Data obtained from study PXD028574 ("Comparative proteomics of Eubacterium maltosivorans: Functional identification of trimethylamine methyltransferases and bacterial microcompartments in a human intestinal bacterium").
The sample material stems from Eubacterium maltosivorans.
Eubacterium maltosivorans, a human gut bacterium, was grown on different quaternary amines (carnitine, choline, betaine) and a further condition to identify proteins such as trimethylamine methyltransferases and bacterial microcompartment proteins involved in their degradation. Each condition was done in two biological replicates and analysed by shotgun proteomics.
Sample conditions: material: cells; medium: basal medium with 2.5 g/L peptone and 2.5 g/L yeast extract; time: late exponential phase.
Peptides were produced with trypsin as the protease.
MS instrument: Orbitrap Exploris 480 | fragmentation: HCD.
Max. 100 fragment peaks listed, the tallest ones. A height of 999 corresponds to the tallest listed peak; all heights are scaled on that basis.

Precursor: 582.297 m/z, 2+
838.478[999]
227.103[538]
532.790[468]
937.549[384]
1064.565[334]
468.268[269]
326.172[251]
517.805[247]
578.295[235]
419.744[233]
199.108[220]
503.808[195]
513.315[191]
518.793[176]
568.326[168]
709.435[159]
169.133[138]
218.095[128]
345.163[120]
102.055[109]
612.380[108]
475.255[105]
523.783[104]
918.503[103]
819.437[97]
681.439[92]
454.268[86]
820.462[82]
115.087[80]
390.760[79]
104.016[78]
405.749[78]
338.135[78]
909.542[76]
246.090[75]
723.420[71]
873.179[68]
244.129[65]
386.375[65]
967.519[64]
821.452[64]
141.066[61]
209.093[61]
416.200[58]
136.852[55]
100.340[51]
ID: C(+71.04)AVAGIPYGGGK, weak
Measured neutral mass: 1162.579 Da
Fragment ions: 578.30 y6, 819.44 y9, 918.50 y10, 246.09 b2, 345.16 b3, 416.20 b4, 244.13 y3-NH3, 218.10 a2